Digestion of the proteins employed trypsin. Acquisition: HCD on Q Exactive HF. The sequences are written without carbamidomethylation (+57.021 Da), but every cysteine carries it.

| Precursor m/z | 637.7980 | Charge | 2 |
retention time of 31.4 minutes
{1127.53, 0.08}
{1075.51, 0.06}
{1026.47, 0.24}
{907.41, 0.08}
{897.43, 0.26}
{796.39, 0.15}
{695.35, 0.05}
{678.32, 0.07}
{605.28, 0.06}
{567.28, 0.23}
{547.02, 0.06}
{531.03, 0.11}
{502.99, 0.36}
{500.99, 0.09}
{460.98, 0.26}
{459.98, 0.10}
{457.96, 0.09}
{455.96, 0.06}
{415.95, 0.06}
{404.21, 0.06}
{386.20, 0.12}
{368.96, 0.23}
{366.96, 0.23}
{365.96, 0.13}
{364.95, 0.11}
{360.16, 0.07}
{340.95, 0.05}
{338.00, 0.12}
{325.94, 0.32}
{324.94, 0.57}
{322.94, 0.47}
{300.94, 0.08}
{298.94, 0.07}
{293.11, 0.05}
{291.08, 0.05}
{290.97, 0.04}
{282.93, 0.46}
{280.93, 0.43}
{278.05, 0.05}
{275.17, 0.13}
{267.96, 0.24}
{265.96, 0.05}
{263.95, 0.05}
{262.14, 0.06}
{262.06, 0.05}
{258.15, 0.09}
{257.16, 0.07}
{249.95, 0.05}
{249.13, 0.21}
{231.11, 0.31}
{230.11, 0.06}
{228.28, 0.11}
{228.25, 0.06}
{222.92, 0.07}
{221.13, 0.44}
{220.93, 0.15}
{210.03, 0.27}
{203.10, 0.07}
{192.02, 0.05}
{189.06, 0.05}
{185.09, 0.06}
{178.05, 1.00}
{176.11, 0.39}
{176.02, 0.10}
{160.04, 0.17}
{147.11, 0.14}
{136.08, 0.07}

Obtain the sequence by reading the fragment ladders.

Precursor (2+) at m/z 637.7980: neutral mass 1273.581 Da.

We read the y series from the C-terminus, starting from water plus a proton (19.018):
y1 147.11: +128.09 = K
y2 275.17: +128.06 = Q
y3 404.21: +129.04 = E
y4 567.28: +163.07 = Y
y6 796.39: +229.11 = possibly Q + T
y7 897.43: +101.04 = T
y8 1026.47: +129.04 = E
y9 1127.53: +101.06 = T
From the last y ion up to MH+: 147.06 = F

Together the steps give FTET<gap 229.11>YEQK, with each open stretch written as its mass.

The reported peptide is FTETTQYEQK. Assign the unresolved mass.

TQ accounts for the 229.11 gap (calc. 229.106).
Whole peptide: calculated 1273.583 Da, measured 1273.581.

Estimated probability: 99%
Peaks accounted for:
147.11: y(1)
275.17: y(2)
404.21: y(3)
567.28: y(4)
796.39: y(6)
897.43: y(7)
1026.47: y(8)
1127.53: y(9)
249.13: b(2)
257.16: y(2)-H2O
258.15: y(2)-NH3
386.20: y(3)-H2O
231.11: b(2)-H2O
360.16: b(3)-H2O
221.13: a(2)
136.08: imm Y